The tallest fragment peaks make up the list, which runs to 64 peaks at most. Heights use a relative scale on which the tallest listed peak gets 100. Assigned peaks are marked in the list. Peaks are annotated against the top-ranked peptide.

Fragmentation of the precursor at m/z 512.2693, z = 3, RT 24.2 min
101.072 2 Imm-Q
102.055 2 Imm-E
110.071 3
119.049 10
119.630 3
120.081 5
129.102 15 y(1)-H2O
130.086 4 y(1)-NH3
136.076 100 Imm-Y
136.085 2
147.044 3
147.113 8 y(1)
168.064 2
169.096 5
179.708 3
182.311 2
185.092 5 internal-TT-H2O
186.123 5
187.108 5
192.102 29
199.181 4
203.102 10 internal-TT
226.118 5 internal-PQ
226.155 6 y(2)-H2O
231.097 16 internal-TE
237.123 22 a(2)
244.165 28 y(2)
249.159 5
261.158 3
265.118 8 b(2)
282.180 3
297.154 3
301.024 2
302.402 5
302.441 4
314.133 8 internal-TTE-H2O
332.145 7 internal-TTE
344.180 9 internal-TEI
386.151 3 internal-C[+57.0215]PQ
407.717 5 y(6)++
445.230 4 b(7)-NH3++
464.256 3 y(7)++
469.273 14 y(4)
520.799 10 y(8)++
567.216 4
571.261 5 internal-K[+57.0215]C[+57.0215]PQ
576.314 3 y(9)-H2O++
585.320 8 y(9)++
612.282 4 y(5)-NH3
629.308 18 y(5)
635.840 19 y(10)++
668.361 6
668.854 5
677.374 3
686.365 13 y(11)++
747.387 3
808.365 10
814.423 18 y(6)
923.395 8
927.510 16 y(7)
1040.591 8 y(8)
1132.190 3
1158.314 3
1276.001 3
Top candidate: YTTEIIK[+57.0215]C[+57.0215]PQPK
Reliability: 90%
PTMs: carbamidomethylation on K7 and carbamidomethylation on C8; Precursor mass error: -0.0 ppm; Explained intensity: 73%; Bonds covered: 10 of 11; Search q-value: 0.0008; From protein: Complement C1r subcomponent (C1R, P00736); Residues: 302-313; Measured neutral mass: 1533.786 Da

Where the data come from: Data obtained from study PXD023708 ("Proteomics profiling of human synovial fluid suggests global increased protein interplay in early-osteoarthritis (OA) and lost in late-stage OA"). The sample was sourced from Homo sapiens. Experimental condition: material: synovial fluid; clinical group: knee osteoarthritis. Proteins were cut into peptides with trypsin. The fragmentation method was HCD, and the measurements were made on Q Exactive HF-X.